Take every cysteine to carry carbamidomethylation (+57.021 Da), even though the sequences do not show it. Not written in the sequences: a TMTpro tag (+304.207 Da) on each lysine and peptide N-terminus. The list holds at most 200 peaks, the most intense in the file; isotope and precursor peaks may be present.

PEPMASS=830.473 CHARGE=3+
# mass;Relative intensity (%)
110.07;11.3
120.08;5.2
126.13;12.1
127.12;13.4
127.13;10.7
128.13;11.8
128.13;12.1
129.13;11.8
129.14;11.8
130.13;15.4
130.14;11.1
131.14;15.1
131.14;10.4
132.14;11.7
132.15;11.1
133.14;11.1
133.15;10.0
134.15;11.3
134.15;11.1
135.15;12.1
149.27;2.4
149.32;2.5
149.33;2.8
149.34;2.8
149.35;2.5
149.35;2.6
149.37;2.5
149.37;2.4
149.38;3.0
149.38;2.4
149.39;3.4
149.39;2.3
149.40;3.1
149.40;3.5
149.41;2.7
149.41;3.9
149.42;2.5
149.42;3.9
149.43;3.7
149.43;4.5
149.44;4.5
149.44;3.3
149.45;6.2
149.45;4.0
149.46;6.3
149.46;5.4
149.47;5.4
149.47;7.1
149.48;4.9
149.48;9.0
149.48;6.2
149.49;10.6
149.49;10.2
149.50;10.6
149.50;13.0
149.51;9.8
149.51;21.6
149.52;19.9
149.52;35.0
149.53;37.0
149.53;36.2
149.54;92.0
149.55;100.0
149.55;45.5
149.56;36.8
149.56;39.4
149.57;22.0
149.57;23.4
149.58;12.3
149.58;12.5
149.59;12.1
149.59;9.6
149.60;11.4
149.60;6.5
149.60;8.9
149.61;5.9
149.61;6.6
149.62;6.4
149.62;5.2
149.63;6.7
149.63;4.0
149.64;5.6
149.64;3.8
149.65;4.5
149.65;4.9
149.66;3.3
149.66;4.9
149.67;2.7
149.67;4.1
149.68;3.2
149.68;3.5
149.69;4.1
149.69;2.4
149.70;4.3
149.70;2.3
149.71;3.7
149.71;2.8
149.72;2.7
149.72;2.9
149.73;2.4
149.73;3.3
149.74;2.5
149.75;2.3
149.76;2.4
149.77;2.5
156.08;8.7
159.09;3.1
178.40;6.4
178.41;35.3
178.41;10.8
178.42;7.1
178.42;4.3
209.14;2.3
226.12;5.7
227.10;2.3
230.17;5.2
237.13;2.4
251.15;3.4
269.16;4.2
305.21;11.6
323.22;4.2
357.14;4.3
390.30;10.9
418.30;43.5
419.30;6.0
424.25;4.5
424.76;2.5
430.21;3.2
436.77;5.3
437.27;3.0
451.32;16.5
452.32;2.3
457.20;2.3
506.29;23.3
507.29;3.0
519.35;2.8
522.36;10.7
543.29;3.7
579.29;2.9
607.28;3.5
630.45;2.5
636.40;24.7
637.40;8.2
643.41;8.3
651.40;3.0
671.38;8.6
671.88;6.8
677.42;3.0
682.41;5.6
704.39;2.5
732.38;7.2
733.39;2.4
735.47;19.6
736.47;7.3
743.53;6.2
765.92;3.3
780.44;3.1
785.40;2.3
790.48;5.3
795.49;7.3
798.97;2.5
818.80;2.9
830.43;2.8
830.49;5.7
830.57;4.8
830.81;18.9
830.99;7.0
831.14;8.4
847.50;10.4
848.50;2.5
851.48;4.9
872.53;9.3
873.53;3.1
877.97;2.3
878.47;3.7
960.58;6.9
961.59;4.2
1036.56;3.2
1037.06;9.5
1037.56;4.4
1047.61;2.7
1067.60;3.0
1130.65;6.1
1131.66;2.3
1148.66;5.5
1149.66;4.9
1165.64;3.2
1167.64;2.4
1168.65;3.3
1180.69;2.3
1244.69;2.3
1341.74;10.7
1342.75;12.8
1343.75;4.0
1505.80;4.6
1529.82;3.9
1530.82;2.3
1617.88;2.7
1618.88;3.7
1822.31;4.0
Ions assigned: {"418.30": "b1", "636.40": "y3", "735.47": "y4", "451.32": "y1", "130.13": "tag reporter", "131.14": "tag reporter", "127.12": "tag reporter", "1342.75": "y10 M+1", "135.15": "tag reporter", "128.13": "tag reporter", "126.13": "tag reporter", "128.13": "tag reporter", "129.14": "tag reporter", "129.13": "tag reporter", "132.14": "tag reporter", "305.21": "intact tag", "134.15": "tag reporter", "110.07": "immonium H", "132.15": "tag reporter", "133.14": "tag reporter", "134.15": "tag reporter", "130.14": "tag reporter", "390.30": "a1", "1341.74": "y10", "127.13": "tag reporter", "522.36": "y2", "131.14": "tag reporter", "847.50": "b5", "133.15": "tag reporter", "872.53": "y5", "671.38": "y10^2", "643.41": "b3", "637.40": "y3 M+1", "736.47": "y4 M+1", "960.58": "b6", "671.88": "y10^2 M+1", "1130.65": "b8-18", "419.30": "b1 M+1", "1148.66": "b8", "790.48": "b4", "436.77": "y5^2", "120.08": "immonium F", "1149.66": "b8 M+1", "961.59": "b6 M+1", "1343.75": "y10 M+2", "1529.82": "y12", "878.47": "b14^2 M+1", "1618.88": "b13 M+1", "1036.56": "y17^2", "873.53": "y5 M+1", "437.27": "y5^2 M+1", "1047.61": "b7", "1617.88": "b13", "848.50": "b5 M+1", "1244.69": "y9", "1131.66": "b8-18 M+1", "1530.82": "y12 M+1", "452.32": "y1 M+1", "877.97": "b14^2"}
Putative peptide: LPQFGISTPGSDLHVNAK
Chance of being right: 0.99
Mods: only the fixed ones
Elemental formula: C100[13C]14H183N25[15N]4O32
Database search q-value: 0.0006
Species: Homo sapiens

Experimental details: The sample was sourced from Homo sapiens. Sample details: strain: HCT116; material: cell lysate; extract: soluble fraction after 48-58 °C heat gradient; multiplexed treatments: water control, O-acetyl-ADP-ribose, ADP-ribose, nicotinamide, NAD, AMP (1 mM each). Digest: trypsin. Mass spectrometer: Orbitrap Fusion Lumos. Fragmentation method: HCD.